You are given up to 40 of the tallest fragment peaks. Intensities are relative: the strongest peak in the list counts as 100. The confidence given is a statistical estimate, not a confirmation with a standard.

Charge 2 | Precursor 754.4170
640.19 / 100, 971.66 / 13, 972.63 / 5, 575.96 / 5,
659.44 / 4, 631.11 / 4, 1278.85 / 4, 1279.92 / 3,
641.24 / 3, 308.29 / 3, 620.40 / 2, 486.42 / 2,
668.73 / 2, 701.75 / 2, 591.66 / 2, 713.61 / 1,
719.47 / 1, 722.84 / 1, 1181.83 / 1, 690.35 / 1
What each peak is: 659.44: y7; 971.66: y10; 1278.85: y13; 640.19: y13²⁺; 631.11: y13-H2O²⁺; 972.63: y10 isotope; 1279.92: y13 isotope
Peptide call: (cam)-ATPPIPSKPPGGFGK (possible)

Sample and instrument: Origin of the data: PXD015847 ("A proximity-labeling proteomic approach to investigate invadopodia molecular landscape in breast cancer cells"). The sample was sourced from Homo sapiens. Recorded for this sample: strain: MDA-MB-231; material: cells; extract: avidin pulldown of biotinylated proteins. The protease here was trypsin. Acquired on LTQ Orbitrap Velos. MS2 resolution: low (0.5 m/z tolerance).